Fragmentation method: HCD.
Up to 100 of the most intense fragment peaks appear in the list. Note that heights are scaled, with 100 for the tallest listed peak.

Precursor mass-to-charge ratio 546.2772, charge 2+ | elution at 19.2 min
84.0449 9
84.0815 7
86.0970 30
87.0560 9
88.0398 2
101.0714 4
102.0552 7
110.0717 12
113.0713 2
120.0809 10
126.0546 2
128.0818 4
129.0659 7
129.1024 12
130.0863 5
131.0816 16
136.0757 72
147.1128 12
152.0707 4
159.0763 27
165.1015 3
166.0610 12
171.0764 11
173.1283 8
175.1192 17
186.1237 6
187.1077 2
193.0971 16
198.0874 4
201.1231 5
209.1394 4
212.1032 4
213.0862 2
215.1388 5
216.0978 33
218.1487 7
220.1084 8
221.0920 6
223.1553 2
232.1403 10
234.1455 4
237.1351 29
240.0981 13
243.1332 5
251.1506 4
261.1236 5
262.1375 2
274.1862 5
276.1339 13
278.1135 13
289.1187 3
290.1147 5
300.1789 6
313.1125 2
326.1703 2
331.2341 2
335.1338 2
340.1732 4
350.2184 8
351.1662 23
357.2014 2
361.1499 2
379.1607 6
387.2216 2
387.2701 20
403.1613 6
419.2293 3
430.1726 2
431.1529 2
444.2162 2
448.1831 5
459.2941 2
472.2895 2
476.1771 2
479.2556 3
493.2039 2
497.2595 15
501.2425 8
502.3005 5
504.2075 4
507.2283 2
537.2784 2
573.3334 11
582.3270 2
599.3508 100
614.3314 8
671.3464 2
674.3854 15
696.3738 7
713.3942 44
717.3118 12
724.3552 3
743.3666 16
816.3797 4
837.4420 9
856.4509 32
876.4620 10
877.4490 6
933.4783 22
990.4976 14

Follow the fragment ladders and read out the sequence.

The precursor at m/z 546.2772 with charge 2+ has a neutral mass of 1090.540 Da.

y ladder (C-terminus first), start = water + proton (19.018):
y1 175.1192: +156.1014 = R
y2 274.1862: +99.0670 = V
y3 387.2701: +113.0839 = L/I
y4 502.3005: +115.0304 = D
y5 599.3508: +97.0503 = P
y6 713.3942: +114.0434 = N
y7 876.4620: +163.0678 = Y
y8 933.4783: +57.0163 = G
y9 990.4976: +57.0193 = G
Step from the final y ion to the whole peptide (MH+): 101.05 = T

b ladder from the N-terminus, baseline proton = 1.007:
b2 159.0763: +158.0690 = a gap, perhaps A + S, or G + T
b3 216.0978: +57.0215 = G
b4 379.1607: +163.0629 = Y
b5 493.2039: +114.0432 = N

The peptide assignment is TGGYNPDLVR, for which the calculated mass is 1090.541 Da. The masses do not tell L from I, so that choice is not read from the ladders.

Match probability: 0.99
Identified fragments: {"86.0970": "imm. L/I", "87.0560": "imm. N", "88.0398": "imm. D", "131.0816": "a2", "136.0757": "imm. Y", "159.0763": "b2", "175.1192": "y1", "193.0971": "internal-GY-CO", "198.0874": "b3-H2O", "212.1032": "internal-NP", "213.0862": "internal-PD", "216.0978": "b3", "221.0920": "internal-GY", "274.1862": "y2", "278.1135": "internal-YN", "300.1789": "y5^2", "326.1703": "internal-PDL", "335.1338": "internal-GYN", "351.1662": "a4", "357.2014": "y6^2", "361.1499": "b4-H2O", "379.1607": "b4", "387.2701": "y3", "476.1771": "b5-NH3", "493.2039": "b5", "502.3005": "y4", "582.3270": "y5-NH3", "599.3508": "y5", "696.3738": "y6-NH3", "713.3942": "y6", "876.4620": "y7", "933.4783": "y8", "990.4976": "y9"}